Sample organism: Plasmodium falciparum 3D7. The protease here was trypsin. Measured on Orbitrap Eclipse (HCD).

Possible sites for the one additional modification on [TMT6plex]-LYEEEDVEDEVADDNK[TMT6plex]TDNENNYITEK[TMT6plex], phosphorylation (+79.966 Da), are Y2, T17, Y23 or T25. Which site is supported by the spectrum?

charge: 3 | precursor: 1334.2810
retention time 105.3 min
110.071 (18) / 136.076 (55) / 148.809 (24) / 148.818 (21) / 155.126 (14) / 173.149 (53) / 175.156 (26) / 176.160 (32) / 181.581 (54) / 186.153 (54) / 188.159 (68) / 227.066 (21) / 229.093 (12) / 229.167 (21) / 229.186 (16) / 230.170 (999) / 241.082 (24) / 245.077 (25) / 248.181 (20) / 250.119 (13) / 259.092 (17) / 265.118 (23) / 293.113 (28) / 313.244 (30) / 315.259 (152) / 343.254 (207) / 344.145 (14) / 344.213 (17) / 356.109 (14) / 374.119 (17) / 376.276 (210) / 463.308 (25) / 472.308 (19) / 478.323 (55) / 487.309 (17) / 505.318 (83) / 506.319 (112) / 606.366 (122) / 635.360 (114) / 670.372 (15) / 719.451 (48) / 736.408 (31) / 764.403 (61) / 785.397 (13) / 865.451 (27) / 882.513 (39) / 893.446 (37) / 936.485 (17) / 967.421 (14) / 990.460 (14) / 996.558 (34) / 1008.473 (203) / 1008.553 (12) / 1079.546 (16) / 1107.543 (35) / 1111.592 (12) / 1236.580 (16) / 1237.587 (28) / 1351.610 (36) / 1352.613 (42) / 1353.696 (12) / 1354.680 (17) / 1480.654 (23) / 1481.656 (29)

y5 at 882.513, y6 at 996.558 and y9 at 1353.696 can be explained by T17 but not by Y23. What is seen for y3 at 606.366, y4 at 719.451 and y5 at 882.513 fits T17 and does not fit T25. The evidence from b2 at 506.319, b3 at 635.360 and b6 at 1008.473 fits T17 and not Y2. Assigned site T17: [TMT6plex]-LYEEEDVEDEVADDNK[TMT6plex]T[Phospho]DNENNYITEK[TMT6plex].

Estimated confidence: 0.99
Fragment annotation: 230.170 (tag ion) | 376.276 (y1) | 343.254 (b1) | 1008.473 (b6) | 315.259 (a1) | 606.366 (y3) | 635.360 (b3) | 506.319 (b2) | 505.318 (y2) | 764.403 (b4) | 136.076 (Imm-Y) | 478.323 (a2) | 719.451 (y4) | 1352.613 (b9 isotope) | 882.513 (y5) | 893.446 (b5) | 1351.610 (b9) | 1107.543 (b7) | 996.558 (y6) | 736.408 (a4) | 1481.656 (b10 isotope) | 293.113 (YE internal) | 865.451 (a5) | 245.077 (ED internal) | 241.082 (EE-H2O internal) | 1480.654 (b10) | 265.118 (YE-CO internal) | 227.066 (ED-H2O internal) | 472.308 (NK[TMT6plex] internal) | 487.309 (y2-H2O) | 259.092 (EE internal) | 374.119 (EED internal) | 1236.580 (b8) | 1079.546 (a7) | 356.109 (EED-H2O internal) | 344.145 (EDV internal) | 990.460 (b6-H2O) | 229.093 (NN internal) | 1353.696 (y9)